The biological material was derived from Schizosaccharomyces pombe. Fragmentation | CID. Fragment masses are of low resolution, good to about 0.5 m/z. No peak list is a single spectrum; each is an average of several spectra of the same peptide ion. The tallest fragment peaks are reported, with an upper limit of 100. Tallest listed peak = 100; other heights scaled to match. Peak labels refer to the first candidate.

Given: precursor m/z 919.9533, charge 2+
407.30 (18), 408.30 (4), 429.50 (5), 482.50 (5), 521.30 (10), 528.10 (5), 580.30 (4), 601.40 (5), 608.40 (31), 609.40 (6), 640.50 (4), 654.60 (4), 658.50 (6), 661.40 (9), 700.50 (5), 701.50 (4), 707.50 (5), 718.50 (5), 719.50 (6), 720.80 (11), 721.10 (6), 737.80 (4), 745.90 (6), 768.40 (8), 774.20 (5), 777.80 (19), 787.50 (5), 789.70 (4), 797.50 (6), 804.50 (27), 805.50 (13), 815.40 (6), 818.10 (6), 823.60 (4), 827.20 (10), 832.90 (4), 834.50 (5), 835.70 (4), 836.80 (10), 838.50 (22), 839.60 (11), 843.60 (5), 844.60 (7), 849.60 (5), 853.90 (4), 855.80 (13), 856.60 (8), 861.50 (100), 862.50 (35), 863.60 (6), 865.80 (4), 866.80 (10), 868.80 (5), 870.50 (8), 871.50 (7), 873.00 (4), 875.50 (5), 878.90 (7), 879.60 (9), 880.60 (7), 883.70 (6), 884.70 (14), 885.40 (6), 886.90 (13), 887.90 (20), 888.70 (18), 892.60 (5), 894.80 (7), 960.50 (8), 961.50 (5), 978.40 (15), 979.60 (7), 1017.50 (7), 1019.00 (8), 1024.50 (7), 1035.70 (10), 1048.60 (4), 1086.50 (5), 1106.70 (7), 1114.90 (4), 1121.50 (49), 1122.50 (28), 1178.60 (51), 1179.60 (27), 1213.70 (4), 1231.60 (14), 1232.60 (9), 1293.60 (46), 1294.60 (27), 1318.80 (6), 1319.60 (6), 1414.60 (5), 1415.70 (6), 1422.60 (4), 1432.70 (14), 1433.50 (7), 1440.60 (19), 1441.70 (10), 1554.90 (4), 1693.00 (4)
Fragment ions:
407.30	y3 +PYK
521.30	y4 +N
608.40	y5 +S
707.50	y6 +V
804.50	y7 +P
861.50	y8 +G
1024.50	y9 +Y
1121.50	y10 +P
1178.60	y11 +G
1293.60	y12 +D
1440.60	y13 +M[Oxidation]
720.80	y13^2
777.80	y14^2 +L
827.20	y15^2 +V
870.50	y16^2 +S
661.40	b6
718.50	b7 +G
815.40	b8 +P
978.40	b9 +Y
1035.70	b10 +G
1231.60	b12 +PV
1318.80	b13 +S
1432.70	b14 +N
1693.00	b16 +PY
843.60	y8-H2O
1422.60	y13-H2O
797.50	b8-H2O
960.50	b9-H2O
1017.50	b10-H2O
1213.70	b12-H2O
1414.60	b14-H2O
1415.70	b14-NH3
408.30	y3 iso1
609.40	y5 iso1
805.50	y7 iso1
862.50	y8 iso1
961.50	b9-H2O iso1
979.60	b9 iso1
1122.50	y10 iso1
1179.60	y11 iso1
1232.60	b12 iso1
1294.60	y12 iso1
1433.50	b14 iso1
1441.70	y13 iso1
ID: VSVLM[Oxidation]DGPYGPVSNPYK - 99%
Calculated mass: 1837.8920 Da
Backbone bonds with an ion: 15 of 16
Protein: Ferric reductase transmembrane component 1 (frp1, Q04800)
Location: 396-412
Order taken from the database: P15-Y16